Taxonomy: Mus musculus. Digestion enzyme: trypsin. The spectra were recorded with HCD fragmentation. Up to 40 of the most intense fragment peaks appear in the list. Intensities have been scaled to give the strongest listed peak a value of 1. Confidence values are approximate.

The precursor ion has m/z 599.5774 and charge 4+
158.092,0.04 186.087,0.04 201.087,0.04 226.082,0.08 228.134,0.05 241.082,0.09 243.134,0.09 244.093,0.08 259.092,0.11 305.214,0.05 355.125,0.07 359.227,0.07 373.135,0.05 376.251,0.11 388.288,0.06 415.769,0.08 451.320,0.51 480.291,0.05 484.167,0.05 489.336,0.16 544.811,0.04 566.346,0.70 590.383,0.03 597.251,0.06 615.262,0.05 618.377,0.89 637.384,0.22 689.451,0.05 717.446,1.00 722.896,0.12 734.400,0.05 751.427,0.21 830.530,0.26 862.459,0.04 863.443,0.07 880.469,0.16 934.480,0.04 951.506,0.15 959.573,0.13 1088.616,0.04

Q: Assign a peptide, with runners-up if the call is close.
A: (+304.21)-ALEVLEEENLAENADK(+304.21) (99%)

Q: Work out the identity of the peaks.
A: 717.446 [b4] | 618.377 [b3] | 566.346 [y2] | 451.320 [y1] | 830.530 [b5] | 637.384 [y3] | 751.427 [y4] | 880.469 [y5] | 489.336 [b2] | 951.506 [y6] | 959.573 [b6] | 259.092 [internal EE] | 376.251 [b1] | 243.134 [internal LE] | 241.082 [internal EE-H2O] | 226.082 [internal EN-H2O] | 244.093 [internal EN] | 355.125 [internal EEN-H2O] | 863.443 [y5-NH3] | 305.214 [whole tag] | 373.135 [internal EEN] | 228.134 [internal NL] | 734.400 [y4-NH3] | 689.451 [a4] | 1088.616 [b7] | 934.480 [y6-NH3] | 158.092 [internal NA-CO] | 201.087 [internal AE] | 186.087 [internal NA] | 862.459 [y5-H2O] | 590.383 [a3]